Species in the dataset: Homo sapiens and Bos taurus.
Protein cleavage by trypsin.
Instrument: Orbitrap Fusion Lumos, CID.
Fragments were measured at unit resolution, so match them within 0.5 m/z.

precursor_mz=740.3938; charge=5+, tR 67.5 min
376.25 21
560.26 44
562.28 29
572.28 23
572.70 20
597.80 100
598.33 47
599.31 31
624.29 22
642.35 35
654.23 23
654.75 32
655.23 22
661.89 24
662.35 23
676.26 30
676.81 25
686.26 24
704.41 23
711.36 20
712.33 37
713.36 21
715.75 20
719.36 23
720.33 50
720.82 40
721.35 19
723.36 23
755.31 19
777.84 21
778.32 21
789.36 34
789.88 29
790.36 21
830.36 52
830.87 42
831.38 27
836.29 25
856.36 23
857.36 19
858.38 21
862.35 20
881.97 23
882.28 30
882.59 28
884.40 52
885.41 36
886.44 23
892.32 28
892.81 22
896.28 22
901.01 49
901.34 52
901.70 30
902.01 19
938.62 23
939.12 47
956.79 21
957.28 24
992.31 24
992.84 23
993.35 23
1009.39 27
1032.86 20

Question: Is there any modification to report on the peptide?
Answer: Yes, record a TMT 6/10/11-plex tag on the N-terminus, carbamidomethylation on C10 and a TMT 6/10/11-plex tag on K19.

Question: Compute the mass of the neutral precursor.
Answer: 3696.933 Da. Working: subtract the proton mass 1.00728 from the m/z, then multiply by 5.

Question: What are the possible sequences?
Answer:
  [TMT6plex]-LPTTLELGHC[Carbamidomethyl]IIHAENDDK[TMT6plex]PEGLSPNVNR - near certain

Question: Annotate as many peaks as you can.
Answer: y6 (686.26); y8 +GL (856.36); y11^2+ +K[TMT6plex]PE (720.33); y15^2+ (957.28); y16^2+ +A (992.84); y22^3+ (901.34); y23^3+ +L (939.12); b4 (642.35); b5 +L (755.31); b6 +E (884.40); b10^2+ (676.26); b12^2+ +II (789.36); b4-H2O (624.29); b6 iso1 (885.41)

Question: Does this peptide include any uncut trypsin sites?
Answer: No, none.

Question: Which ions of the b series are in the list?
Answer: b4, b5, b6, b10 and b12.

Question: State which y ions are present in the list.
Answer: y6, y8, y11, y15, y16, y22 and y23.